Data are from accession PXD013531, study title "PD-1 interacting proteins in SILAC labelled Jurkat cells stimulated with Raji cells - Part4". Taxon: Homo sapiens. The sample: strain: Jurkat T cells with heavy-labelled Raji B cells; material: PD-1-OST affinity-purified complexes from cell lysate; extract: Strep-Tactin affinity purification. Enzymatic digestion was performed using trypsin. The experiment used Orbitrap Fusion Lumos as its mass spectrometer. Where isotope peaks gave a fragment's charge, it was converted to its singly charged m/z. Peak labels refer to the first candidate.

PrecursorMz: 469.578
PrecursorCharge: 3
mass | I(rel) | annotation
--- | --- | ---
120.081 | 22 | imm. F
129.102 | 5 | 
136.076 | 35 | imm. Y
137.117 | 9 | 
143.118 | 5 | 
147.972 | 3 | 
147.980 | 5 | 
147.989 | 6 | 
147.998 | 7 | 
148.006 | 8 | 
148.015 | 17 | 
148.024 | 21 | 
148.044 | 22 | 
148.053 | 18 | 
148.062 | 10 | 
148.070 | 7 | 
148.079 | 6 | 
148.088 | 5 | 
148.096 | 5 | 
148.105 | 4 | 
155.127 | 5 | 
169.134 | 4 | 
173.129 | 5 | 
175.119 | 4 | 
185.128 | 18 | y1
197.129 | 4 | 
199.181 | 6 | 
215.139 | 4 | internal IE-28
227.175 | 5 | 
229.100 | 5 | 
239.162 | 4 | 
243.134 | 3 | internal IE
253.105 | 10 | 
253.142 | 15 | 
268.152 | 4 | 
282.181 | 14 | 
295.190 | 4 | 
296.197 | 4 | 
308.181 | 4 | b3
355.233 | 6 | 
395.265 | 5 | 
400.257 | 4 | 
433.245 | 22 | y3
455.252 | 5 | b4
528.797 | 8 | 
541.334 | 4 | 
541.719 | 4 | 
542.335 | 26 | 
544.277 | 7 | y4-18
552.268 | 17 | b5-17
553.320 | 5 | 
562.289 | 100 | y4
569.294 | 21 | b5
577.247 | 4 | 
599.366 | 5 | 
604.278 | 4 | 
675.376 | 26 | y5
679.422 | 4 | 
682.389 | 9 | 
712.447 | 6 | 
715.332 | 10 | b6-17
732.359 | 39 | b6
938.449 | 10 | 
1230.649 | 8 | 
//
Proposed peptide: K(+8.01)GNFNYIEFTR(+10.01) [99%]
Mods: a heavy SILAC label on K1 and a heavy SILAC label on R11 | Molecular formula: C52[13C]12H93N11[15N]6O18